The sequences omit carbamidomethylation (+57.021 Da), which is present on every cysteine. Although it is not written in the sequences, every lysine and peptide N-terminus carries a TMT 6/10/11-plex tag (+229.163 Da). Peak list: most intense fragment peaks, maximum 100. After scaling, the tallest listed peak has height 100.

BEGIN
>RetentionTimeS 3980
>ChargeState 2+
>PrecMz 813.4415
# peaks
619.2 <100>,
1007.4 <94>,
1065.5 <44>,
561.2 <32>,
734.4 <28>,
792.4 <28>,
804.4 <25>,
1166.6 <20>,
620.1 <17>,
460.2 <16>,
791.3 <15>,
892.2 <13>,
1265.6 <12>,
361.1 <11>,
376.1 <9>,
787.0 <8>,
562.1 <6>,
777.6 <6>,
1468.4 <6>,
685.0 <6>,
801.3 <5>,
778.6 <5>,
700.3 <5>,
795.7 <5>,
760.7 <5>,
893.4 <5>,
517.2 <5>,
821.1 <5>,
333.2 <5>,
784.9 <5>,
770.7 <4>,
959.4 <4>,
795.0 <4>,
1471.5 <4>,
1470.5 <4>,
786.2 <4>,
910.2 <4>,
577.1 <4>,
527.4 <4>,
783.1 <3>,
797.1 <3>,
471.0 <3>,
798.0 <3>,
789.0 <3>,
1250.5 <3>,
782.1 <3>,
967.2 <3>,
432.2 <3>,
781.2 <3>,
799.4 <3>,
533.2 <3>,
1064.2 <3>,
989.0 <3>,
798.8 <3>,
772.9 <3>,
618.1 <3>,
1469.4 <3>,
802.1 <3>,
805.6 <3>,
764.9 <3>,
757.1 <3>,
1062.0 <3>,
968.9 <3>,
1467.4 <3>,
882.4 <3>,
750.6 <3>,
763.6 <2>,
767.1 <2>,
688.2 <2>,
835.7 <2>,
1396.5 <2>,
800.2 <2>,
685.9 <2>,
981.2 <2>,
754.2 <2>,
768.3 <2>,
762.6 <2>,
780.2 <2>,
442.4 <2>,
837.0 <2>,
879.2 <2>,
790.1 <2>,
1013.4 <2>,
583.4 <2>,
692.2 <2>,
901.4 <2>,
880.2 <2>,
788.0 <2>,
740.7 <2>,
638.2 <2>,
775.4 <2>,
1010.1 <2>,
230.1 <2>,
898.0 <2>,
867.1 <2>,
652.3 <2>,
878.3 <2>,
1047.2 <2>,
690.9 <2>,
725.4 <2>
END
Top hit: MVTPYAN[+0.9840]GWK [99%]
PTMs: deamidation on N7; Calculated mass: 1624.8689 Da; Matched intensity: 60%; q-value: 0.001; Protein match: RNA binding protein fox-1 homolog 2 (Rbfox2, Q8BP71); Position in protein: 264-273; Observed mass: 1624.868 Da; Order not fixed by the main ion series: P4-A6, G8-W9
Assignments: 376.1: y1, 619.2: y3, 734.4: y4, 1065.5: y7, 1166.6: y8, 1265.6: y9, 361.1: b1, 460.2: b2, 561.2: b3, 892.2: b6, 1007.4: b7, 1250.5: b9, 333.2: a1, 432.2: a2, 804.4: precursor-H2O(2+), 620.1: y3 isotope, 893.4: b6 isotope

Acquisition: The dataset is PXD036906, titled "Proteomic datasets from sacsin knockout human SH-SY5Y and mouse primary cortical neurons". The sample is from Mus musculus. The proteins underwent trypsin digestion. The fragmentation method was CID. Fragment m/z values are accurate only to about 0.5.